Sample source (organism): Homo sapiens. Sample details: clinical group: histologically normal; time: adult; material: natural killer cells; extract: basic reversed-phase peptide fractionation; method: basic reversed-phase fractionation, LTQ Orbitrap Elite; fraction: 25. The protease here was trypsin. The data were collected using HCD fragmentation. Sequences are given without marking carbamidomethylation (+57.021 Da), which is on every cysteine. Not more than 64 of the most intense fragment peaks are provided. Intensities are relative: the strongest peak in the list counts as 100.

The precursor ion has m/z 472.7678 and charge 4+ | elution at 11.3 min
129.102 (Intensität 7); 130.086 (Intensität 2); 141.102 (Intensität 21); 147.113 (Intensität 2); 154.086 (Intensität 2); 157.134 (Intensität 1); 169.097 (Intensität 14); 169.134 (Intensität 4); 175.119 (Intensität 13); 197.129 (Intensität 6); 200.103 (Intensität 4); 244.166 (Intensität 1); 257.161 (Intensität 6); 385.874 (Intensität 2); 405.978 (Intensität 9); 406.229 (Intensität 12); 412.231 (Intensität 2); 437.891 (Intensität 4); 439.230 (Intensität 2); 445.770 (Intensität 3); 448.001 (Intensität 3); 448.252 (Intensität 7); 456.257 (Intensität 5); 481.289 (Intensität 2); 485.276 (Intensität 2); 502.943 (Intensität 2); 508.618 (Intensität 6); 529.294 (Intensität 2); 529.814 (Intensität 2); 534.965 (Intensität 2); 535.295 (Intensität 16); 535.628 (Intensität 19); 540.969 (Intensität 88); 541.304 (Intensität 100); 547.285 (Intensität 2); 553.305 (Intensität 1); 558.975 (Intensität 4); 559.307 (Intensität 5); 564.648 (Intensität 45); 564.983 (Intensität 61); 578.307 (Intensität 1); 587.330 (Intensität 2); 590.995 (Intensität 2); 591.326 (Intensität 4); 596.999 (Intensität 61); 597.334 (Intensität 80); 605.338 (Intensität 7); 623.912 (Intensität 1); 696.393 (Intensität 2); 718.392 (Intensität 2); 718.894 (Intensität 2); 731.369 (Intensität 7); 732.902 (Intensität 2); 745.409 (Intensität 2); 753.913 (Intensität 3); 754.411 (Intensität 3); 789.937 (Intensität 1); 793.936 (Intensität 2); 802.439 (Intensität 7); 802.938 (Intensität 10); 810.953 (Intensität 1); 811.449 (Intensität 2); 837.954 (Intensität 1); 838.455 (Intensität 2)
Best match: VPAPASRPKPRPSPSSTR
Confidence: good
Modifications: none | Precursor error: -0.9 ppm | From protein: Rho guanine nucleotide exchange factor 1 (ARHGEF1, Q92888) | Position in protein: 764-781 | Taxon: Homo sapiens | Precursor neutral mass: 1887.042 Da
Peak assignments:
y1	175.12
y5	547.29
y7	731.37
y11++	605.34
y14+++	508.62
y15++	810.95
y15+++	540.97
y15++++	405.98
y16+++	564.65
y17+++	597.00
y17++++	448.00
b2	197.13
y13-NH3++	718.39
y14-NH3++	753.91
y15-NH3++	802.44
y16-NH3++	837.95
a2	169.13
internal PASR	412.23
internal PRPSP	535.30
y15++++ M+1	406.23
y15+++ M+1	541.30
y16+++ M+1	564.98
y17+++ M+1	597.33
y13-NH3++ M+1	718.89
y14-NH3++ M+1	754.41
y15-NH3++ M+1	802.94
y15++ M+1	811.45
y16-NH3++ M+1	838.46